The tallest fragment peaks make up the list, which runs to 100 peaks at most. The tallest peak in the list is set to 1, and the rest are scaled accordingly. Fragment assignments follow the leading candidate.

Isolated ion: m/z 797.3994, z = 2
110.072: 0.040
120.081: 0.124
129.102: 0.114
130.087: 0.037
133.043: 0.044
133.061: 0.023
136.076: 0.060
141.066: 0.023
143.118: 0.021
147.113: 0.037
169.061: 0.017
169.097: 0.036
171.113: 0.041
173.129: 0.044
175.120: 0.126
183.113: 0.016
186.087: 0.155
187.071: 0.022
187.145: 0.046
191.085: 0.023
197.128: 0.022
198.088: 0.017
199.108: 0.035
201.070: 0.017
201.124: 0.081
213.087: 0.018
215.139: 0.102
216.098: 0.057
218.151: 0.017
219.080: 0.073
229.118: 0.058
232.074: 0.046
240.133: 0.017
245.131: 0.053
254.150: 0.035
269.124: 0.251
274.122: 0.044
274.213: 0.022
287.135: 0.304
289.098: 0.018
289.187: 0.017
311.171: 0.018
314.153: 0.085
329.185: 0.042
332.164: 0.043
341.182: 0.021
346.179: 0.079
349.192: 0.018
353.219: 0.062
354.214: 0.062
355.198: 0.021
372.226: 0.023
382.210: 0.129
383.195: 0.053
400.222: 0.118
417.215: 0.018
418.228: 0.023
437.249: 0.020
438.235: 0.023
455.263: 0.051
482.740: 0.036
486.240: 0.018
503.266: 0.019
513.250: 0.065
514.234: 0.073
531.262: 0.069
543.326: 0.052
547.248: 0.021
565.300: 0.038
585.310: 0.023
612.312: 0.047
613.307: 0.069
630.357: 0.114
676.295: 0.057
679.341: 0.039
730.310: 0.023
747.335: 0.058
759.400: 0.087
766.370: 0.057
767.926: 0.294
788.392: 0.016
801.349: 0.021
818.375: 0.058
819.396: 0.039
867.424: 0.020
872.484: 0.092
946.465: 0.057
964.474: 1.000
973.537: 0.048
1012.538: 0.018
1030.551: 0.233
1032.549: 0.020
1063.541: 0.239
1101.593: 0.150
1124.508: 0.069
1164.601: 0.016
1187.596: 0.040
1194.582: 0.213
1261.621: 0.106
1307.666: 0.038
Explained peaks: y9 at 964.474, b3 at 287.135, b3-H2O at 269.124, y10 at 1063.541, y11 at 1194.582, b2 at 186.087, b4-H2O at 382.210, imm(F) at 120.081, b4 at 400.222, y1-H2O at 129.102, int TL at 215.139, y2-NH3 at 201.124, int TLM at 346.179, b5-NH3 at 514.234, b6-NH3 at 613.307, b5 at 531.262, b5-H2O at 513.250, int NT at 216.098, y7 at 766.370, int PTSNFE at 676.295, y9-H2O at 946.465, int LM at 245.131, b4-NH3 at 383.195, b6-H2O at 612.312, int TL-CO at 187.145, int PT-CO at 171.113, y6 at 679.341, y12 at 1307.666, y5 at 565.300, y1 at 147.113, y1-NH3 at 130.087, y9^2 at 482.740, int PT at 199.108, a4 at 372.226, y4 at 418.228, int VP at 197.128, int PTSNF at 547.248, y8 at 867.424, a5 at 503.266, b2-NH3 at 169.061, y3 at 289.187, y2 at 218.151, int NT-H2O at 198.088, precursor-H2O^2 at 788.392
Matches: {"ANTLMVPTSNFEAAK": "confident"}
PTMs: none; Molecular formula: C69H112N18O23S; Calculated mass: 1592.7868 Da; Mass error: -1.6 ppm; Bonds covered: 13 of 14; Source protein: Matrix-associated zinc metalloprotease FibA (fibA, Q1CZD2); Neutral mass: 1592.784 Da; Order not shown by the fragments: A1-N2

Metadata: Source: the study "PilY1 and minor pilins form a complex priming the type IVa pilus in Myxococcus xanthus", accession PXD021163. The sample material stems from Myxococcus xanthus DK 1622. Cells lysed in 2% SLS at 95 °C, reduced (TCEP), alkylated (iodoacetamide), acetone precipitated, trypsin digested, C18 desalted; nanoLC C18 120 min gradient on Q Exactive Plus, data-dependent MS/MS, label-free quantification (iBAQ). Conditions of this sample: strain: DK1622 derivative. Protease for the digest: trypsin.